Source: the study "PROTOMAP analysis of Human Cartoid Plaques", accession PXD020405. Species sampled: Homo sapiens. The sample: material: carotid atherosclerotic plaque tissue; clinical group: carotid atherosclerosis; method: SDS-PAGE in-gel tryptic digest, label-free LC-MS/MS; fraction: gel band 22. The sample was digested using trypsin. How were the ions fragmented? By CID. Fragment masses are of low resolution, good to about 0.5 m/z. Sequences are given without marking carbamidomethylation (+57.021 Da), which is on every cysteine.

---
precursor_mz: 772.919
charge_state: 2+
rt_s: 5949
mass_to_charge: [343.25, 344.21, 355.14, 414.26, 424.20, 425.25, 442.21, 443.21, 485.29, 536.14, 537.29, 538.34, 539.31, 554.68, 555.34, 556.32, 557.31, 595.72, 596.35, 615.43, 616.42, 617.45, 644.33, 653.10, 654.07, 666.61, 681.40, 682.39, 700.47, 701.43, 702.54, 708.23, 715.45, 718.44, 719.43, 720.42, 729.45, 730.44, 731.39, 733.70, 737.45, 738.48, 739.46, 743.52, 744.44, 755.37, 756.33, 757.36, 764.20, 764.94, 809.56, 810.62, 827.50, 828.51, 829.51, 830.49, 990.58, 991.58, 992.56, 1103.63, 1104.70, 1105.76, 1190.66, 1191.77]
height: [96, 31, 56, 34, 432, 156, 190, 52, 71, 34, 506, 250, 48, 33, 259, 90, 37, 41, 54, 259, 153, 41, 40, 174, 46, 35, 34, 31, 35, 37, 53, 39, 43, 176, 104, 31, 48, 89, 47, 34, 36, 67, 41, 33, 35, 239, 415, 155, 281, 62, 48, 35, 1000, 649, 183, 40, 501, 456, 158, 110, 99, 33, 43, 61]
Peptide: [Formyl]-LVNSLYPDGSKPVK (confidence 90%)
Mods: formylation on the N-terminus
Theoretical neutral mass: 1543.8246 Da
Backbone bonds with an ion: 9 of 13
Precursor neutral mass: 1543.823 Da
Fragment ions: y8 (827.50), y8 isotope (828.51), b5-H2O (537.29), y9 (990.58), b4-H2O (424.20), precursor-H2O(2+) (764.20), y6 (615.43), b5 (555.34), b4 (442.21), b6 (718.44), y12(2+) (653.10), y10 (1103.63), b6 isotope (719.43), y3 (343.25), b5 isotope (556.32), y7 (730.44), b3 (355.14), y13(2+) (702.54), b4 isotope (443.21), y8-H2O (809.56), y7 isotope (731.39), y11 (1190.66), b6-NH3 (701.43), b6-H2O (700.47)